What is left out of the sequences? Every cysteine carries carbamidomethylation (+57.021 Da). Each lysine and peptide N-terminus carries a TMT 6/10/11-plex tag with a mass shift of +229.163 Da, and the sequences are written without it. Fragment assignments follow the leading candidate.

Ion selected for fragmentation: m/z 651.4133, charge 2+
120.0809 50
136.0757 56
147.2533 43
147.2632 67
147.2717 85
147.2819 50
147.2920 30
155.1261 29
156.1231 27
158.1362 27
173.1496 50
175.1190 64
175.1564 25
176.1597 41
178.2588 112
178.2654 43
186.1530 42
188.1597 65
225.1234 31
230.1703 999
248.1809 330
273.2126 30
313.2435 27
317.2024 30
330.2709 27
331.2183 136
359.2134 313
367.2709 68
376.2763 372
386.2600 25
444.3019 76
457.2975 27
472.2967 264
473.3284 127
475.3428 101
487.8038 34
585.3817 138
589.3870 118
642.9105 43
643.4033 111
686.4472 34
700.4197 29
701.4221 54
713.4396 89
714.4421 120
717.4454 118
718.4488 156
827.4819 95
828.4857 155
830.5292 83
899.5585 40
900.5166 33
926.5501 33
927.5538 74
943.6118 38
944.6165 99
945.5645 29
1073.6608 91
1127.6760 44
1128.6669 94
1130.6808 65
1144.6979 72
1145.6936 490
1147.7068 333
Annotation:
ion	m/z
y1 +K	376.28
y2 +V	475.34
y3 +N	589.39
y4 +Q	717.45
y5 +I	830.53
y6 +L	943.61
b1 +E	359.21
b2 +L	472.30
b3 +I	585.38
b4 +Q	713.44
b5 +N	827.48
b6 +V	926.55
y4-NH3	700.42
a1	331.22
a2	444.30
tag ion	230.17
Plausible peptides:
1. ELIQNVK 0.99
Modifications: only the fixed ones
Chemical formula: C53[13C]8H106N12[15N]2O16
Calculated mass: 1300.8120 Da
Mass error: +0.0 ppm
Share of listed intensity explained: 44%
Cleavages seen: 6 of 6
Protein: Laminin subunit beta-2 (Lamb2, G3IB69)
Taxon: Cricetulus griseus
Measured neutral mass: 1300.812 Da
Order taken from the database: none

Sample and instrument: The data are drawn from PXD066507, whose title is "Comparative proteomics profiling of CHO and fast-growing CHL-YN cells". Sample: Cricetulus griseus. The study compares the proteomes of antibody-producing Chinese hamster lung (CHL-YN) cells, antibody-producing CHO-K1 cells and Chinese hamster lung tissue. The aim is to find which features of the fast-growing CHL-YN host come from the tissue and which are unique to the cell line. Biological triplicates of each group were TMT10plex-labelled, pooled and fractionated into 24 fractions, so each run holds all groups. Sample conditions: tmt channels: CHO-K1-IgG cells, CHL-YN-IgG cells, lung tissue (triplicates); fraction: 12. Proteins were proteolysed with trypsin. Instrument: Orbitrap Fusion Lumos (fragmentation by HCD).